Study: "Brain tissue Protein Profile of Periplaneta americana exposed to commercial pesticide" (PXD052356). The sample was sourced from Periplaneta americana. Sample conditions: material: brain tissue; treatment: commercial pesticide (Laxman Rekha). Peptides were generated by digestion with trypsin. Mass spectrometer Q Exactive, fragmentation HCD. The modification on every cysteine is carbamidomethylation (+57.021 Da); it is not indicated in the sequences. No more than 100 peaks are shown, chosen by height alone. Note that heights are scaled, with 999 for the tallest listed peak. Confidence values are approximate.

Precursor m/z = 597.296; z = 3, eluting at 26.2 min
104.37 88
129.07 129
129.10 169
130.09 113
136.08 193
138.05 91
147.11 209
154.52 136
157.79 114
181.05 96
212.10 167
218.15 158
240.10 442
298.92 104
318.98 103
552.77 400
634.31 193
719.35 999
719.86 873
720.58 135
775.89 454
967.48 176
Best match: [Gln->pyro-Glu]-QQIGLYHYDKDEVAK
ID confidence: 0.99
Calculated mass: 1788.8683 Da
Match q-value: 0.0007
Protein: glutathione transferase (ANN_03740, A0A2P0XJ18)
Observed mass: 1788.866 Da
Ions assigned: 719.35 is y12^2+; 719.86 is y12^2+ M+1; 775.89 is y13^2+; 240.10 is b2; 552.77 is y9^2+; 147.11 is y1; 634.31 is y10^2+; 136.08 is Imm-Y; 967.48 is y8; 129.10 is y1-18; 212.10 is a2; 218.15 is y2; 130.09 is y1-17